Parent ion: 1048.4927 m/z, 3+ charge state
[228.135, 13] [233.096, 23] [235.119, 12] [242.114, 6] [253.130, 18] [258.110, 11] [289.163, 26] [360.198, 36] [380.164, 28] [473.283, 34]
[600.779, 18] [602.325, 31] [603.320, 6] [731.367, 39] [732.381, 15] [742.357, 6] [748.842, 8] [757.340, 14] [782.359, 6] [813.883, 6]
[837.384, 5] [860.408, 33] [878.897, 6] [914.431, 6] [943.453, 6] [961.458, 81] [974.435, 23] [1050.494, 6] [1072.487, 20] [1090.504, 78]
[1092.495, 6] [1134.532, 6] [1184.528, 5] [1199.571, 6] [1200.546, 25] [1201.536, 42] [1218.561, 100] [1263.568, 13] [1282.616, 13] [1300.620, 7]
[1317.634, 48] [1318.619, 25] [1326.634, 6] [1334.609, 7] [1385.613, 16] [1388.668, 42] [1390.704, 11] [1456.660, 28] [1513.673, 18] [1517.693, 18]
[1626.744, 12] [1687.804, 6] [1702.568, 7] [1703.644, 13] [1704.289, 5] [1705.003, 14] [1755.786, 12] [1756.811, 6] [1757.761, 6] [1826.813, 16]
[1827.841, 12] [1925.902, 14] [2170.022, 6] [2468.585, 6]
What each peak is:
289.163: y2
360.198: y3
473.283: y4
602.325: y5
731.367: y6
860.408: y7
961.458: y8
1090.504: y9
1218.561: y10
1317.634: y11
1388.668: y12
1517.693: y13
1687.804: y15
2170.022: y20
233.096: b2
380.164: b3
837.384: b7
974.435: b8
1199.571: b10
1385.613: b12
1456.660: b13
1513.673: b14
757.340: b14++
1626.744: b15
813.883: b15++
1755.786: b16
1826.813: b17
1925.902: b18
943.453: y8-H2O
1072.487: y9-H2O
1200.546: y10-H2O
1201.536: y10-NH3
600.779: y10-H2O++
1300.620: y11-NH3
228.135: internal-VQ
235.119: internal-HP
258.110: internal-QE
Peptide: TMFLDTQHPQGEAGLEAVQETEEELANR
Confidence: firm, 99%
Molecular formula: C132H207N37O50S; Monoisotopic mass: 3142.4513 Da; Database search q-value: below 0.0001; Protein match: Titin (sls, Q9I7U4); Taxon: Drosophila melanogaster

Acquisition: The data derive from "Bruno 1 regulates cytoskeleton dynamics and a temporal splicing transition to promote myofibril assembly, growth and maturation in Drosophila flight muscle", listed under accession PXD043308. Organism: Drosophila melanogaster. The study examines how the CELF family RNA-binding protein Bruno 1 (Bru1) controls myofibril assembly, growth and maturation and a developmental splicing transition in Drosophila indirect flight muscle. Whole-proteome label-free mass spectrometry compared control (w1118) and bru1 mutant (bru1M2) flight muscle at 72 h after puparium formation and in 1-day adults, with 4 biological replicates per genotype, alongside mRNA-Seq. Recorded for this sample: material: flight muscle. The peptides come from proteins digested with trypsin. Which instrument and fragmentation? Q Exactive HF and HCD.